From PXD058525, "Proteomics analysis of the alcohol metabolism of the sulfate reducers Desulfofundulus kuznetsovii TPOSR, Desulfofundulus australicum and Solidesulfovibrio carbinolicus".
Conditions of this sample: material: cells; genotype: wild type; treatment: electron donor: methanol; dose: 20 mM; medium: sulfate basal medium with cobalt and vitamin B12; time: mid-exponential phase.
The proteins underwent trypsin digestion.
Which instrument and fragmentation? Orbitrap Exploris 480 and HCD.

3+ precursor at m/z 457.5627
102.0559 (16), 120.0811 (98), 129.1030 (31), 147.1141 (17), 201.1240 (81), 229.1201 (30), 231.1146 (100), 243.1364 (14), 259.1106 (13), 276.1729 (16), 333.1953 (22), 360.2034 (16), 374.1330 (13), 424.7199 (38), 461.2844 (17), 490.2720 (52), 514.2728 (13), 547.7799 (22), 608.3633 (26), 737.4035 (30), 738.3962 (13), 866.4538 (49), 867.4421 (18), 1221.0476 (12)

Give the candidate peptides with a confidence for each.
EFDLEEFKWK
Reliability: confident, 99%
Other contenders: n/a

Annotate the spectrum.
| m/z | ion |
|---|---|
| 147.1141 | y1 |
| 333.1953 | y2 |
| 461.2844 | y3 |
| 608.3633 | y4 |
| 737.4035 | y5 |
| 866.4538 | y6 |
| 490.2720 | y7²⁺ |
| 547.7799 | y8²⁺ |
| 129.1030 | y1-H2O |
| 360.2034 | y5-H2O²⁺ |
| 424.7199 | y6-H2O²⁺ |
| 259.1106 | b2-H2O |
| 374.1330 | b3-H2O |
| 102.0559 | a1 |
| 201.1240 | internal DL-CO |
| 229.1201 | internal DL |
| 243.1364 | internal LE |
| 276.1729 | internal FK |
| 120.0811 | immonium F |

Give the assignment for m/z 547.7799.
m/z 547.7799 is identified as y8²⁺, representing the last 8 residues (DLEEFKWK), charge 2+.

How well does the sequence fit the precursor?
The calculated m/z comes out at 457.5591, for an error of +7.9 ppm.

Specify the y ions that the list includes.
y1, y2, y3, y4, y5, y6, y7 and y8.

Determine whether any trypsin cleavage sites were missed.
Uncut after K8; total 1.